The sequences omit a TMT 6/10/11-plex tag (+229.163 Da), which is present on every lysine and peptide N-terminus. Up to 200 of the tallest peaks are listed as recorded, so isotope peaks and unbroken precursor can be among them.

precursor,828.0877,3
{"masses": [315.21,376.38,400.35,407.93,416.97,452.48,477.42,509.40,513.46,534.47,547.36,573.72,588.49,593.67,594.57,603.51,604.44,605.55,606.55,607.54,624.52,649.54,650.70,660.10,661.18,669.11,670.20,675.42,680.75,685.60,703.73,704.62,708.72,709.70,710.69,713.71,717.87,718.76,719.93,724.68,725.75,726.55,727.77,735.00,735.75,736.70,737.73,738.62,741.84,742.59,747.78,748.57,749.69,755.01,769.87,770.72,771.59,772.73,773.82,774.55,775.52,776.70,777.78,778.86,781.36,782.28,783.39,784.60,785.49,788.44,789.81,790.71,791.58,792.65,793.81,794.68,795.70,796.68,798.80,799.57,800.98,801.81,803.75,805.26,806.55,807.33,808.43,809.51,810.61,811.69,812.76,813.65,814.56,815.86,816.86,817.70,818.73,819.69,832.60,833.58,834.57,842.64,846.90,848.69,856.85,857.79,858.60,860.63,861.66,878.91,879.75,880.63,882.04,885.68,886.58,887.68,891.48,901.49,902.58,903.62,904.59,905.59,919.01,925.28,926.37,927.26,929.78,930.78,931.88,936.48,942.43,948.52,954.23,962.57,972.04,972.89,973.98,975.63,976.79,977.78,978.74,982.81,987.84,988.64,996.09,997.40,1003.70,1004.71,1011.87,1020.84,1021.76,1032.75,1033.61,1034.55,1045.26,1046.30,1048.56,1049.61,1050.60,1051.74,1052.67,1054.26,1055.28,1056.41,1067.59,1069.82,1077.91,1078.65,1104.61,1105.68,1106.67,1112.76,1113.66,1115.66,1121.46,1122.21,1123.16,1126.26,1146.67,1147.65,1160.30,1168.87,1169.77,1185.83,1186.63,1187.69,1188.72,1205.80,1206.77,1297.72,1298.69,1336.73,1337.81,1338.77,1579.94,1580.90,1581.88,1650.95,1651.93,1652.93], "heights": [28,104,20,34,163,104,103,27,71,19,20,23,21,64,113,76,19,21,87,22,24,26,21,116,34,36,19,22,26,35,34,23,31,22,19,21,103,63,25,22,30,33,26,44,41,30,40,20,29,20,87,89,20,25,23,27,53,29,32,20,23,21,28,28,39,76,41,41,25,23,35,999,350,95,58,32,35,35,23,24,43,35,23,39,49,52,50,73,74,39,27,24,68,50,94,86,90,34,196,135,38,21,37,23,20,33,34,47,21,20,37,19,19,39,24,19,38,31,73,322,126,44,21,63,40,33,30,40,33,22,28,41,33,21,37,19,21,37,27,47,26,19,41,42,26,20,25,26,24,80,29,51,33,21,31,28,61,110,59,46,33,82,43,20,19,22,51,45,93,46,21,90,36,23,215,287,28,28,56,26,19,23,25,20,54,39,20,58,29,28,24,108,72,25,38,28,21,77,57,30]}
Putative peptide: AVISM(ox)LN(deam)ETMNEAPEETK (98%)
PTMs: oxidation on M5 and deamidation on N7
Precursor error: +1.1 ppm
Bond coverage: 12 of 17
Protein's organism: Mus musculus
Observed mass: 2481.241 Da
Stretches of unproven order: A1-V2, S4-L6, N11-E12, P14-E15
Peak identities:
b12^2+: 790.71
y6: 903.62
y5: 832.60
y5^2+: 416.97
y5 iso1: 833.58
y6 iso1: 904.59
b10-18^2+: 660.10
b9-18^2+: 594.57
b10: 1336.73
y6^2+: 452.48
y1: 376.38
y2: 477.42
b8: 1104.61
y3: 606.55
b17^2+: 1054.26
b13: 1650.95
b10 iso1: 1337.81
b3: 513.46
b9: 1205.80
b13 iso1: 1651.93
y8: 1146.67
b6: 860.63
b8 iso1: 1105.68
b12: 1579.94
b7: 975.63
b9 iso1: 1206.77
b12 iso1: 1580.90
b7 iso1: 976.79
y8 iso1: 1147.65
y3 iso1: 607.54
b6 iso1: 861.66
b2: 400.35

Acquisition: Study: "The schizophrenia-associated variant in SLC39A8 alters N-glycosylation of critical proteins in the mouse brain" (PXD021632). This sample is of Mus musculus origin. The sample: material: cerebral cortex; time: adult; extract: N-glycopeptides (HILIC and multi-lectin enrichment, PNGase F deglycosylated); fraction: 9. Peptides were produced with trypsin as the protease. Instrument and fragmentation method: Orbitrap Fusion Lumos, CID. The fragment scans are low resolution (about ±0.5 m/z).